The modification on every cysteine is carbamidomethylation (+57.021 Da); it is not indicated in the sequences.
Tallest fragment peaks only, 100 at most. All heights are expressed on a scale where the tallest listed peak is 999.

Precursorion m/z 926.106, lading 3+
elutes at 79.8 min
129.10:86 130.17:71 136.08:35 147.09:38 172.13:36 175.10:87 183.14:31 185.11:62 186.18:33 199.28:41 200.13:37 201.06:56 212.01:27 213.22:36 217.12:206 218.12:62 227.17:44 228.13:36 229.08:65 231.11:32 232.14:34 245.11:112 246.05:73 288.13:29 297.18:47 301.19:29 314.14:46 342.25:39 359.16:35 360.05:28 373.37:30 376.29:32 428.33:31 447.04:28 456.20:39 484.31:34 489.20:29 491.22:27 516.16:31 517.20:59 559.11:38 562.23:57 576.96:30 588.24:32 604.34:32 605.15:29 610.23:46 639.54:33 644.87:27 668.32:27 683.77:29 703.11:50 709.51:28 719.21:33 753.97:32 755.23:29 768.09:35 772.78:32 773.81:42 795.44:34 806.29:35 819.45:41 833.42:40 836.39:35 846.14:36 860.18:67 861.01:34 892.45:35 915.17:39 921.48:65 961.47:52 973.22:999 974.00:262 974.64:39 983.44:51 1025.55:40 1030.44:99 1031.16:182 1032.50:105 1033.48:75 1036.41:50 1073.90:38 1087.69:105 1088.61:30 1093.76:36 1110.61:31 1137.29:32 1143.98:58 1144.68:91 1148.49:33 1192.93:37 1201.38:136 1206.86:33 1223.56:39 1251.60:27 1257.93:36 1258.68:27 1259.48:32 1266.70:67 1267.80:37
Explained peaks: {"y1+ +R": 175.10, "y2+ +G": 232.14, "y6+": 610.23, "y9+ +LVV": 921.48, "y18++": 973.22, "y22++": 1201.38, "b2+ +ML": 245.11, "b3+ +M": 376.29, "b5+ +NN": 604.34, "a2+": 217.12, "y19++ or a9+": 1030.44, "immonium Y": 136.08}
Interpretation: MLMNNLDPENAERPDDLVVYGGTGR
Confidence: firm
Intensity explained: 32%
Bond coverage: 8 of 24
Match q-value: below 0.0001
Protein's organism: Mycolicibacterium smegmatis
Observed mass: 2775.296 Da

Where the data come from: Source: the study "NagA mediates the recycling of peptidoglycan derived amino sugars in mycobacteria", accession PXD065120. The sample was sourced from Mycolicibacterium smegmatis. Sample details: material: whole cells; medium: Middlebrook 7H9; time: mid-exponential phase (OD600 0.8); genotype: nagA deletion mutant. Digest: trypsin. Instrument | Orbitrap Fusion. MS2 resolution: low (0.5 m/z tolerance).